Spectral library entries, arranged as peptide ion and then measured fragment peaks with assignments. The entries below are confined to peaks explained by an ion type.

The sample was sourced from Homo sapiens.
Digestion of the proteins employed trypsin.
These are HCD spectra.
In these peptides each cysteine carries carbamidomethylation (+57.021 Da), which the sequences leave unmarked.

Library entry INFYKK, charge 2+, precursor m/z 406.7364
120.081	1498 imm F
129.102	9071 y1-H2O
130.086	1276 y1-NH3
136.076	1822 imm Y
147.112	1787 y1
200.139	464 a2
211.108	2106 b2-NH3
228.134	4433 b2
234.124	1598 internal-NF-CO
257.196	1474 y2-H2O
262.118	1338 internal-NF
275.207	2895 y2
283.143	1114 internal-FY-CO
292.165	4096 internal-YK
311.138	405 internal-FY
350.195	326 y5²⁺
375.201	484 b3
425.182	3318 internal-NFY
438.269	3344 y3
585.336	6518 y4
682.355	3952 y5-NH3
699.380	9999 y5
Reliability: secure, 99%

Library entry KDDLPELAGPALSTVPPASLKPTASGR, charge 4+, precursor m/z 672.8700
141.103	443 internal-PA-CO
155.082	354 internal-GP
169.098	825 internal-PA
173.130	491 internal-LS-CO
201.125	558 internal-LS
226.120	792 b2-H2O
227.104	1045 b2-NH3
244.130	501 b2
266.151	456 internal-PPA
270.147	441 internal-PTA
282.182	604 internal-PAL
294.183	312 internal-VPP
339.204	518 internal-LAGP
340.188	973 internal-LPE
369.215	286 internal-PALS
394.560	294 y12³⁺
411.225	706 internal-PELA
454.232	413 b4-H2O
468.249	294 internal-PELAG
472.243	2138 b4
542.811	697 y11²⁺
554.291	693 b11²⁺
584.005	280 y18³⁺
588.314	2517 y6
591.339	9999 y12²⁺
594.365	671 internal-PPASLK
610.834	320 b12²⁺
640.874	1506 y13²⁺
654.347	519 b13²⁺
691.398	1210 y14²⁺
698.346	928 b6
716.410	548 y7
734.914	3476 y15²⁺
791.451	728 y16²⁺
791.957	818 y16²⁺ M+1
811.429	1459 b7
864.451	284 b8-H2O
882.461	2005 b8
916.523	307 y9
921.472	330 b9-H2O
939.482	2856 b9
1084.617	876 y11
1107.574	2369 b11
1181.671	1548 y12
1220.654	301 b12
Reliability: secure, 98%

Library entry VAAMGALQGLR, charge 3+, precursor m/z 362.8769
101.072	1965 imm Q
104.054	1399 imm M
143.118	4648 a2
158.093	1671 y1-NH3
171.113	2333 b2
175.091	1374 internal-AM-CO
175.120	5912 y1
189.070	1078 internal-MG
203.086	627 internal-AM
242.150	1769 b3
260.107	2593 internal-AMG
271.177	631 y2-NH3
288.203	770 y2
299.172	1626 internal-LQG
328.200	641 y3-NH3
331.145	1883 internal-AAMG
345.226	9999 y3
370.210	2290 internal-GALQ
402.221	576 a5
430.215	1248 b5
455.275	1229 y4-H2O
456.260	5654 y4-NH3
473.286	9940 y4
501.250	1577 b6
586.370	1738 y5
657.405	598 y6
714.427	4440 y7
845.466	554 y8
Reliability: secure, 99%

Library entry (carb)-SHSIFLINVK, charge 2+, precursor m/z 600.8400
120.081	1506 imm F
129.102	4541 y1-H2O
130.086	1221 y1-NH3
147.112	2810 y1
197.102	1449 internal-HS-CO
225.097	6650 internal-HS
228.134	1687 internal-IN
246.181	1529 y2
250.092	5039 b2-H2O
268.103	1988 b2
337.124	2095 b3-H2O
343.197	1465 y3-NH3
348.193	1494 internal-SIF
355.134	5439 b3
360.223	5327 y3
450.208	2281 b4-H2O
461.276	1374 internal-SIFL
473.307	4570 y4
535.817	2092 y9²⁺
586.393	1593 y5
591.830	1334 precursor-H2O²⁺
615.289	2114 b5
728.369	2634 b6
733.463	5229 y6
846.533	2593 y7
933.572	9999 y8
955.490	1485 b8
Reliability: secure, 99%

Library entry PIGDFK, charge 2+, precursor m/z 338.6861
120.081	1733 imm F
129.102	5541 y1-H2O
130.086	1693 y1-NH3
147.113	3379 y1
183.149	9999 a2
211.144	2529 b2
268.165	704 b3
276.170	1589 y2-H2O
277.154	286 y2-NH3
286.139	1326 internal-IGD
294.181	8817 y2
383.192	3928 b4
409.208	194 y3
448.222	180 y4-H2O
466.229	2350 y4
579.315	2226 y5
Reliability: secure, 98%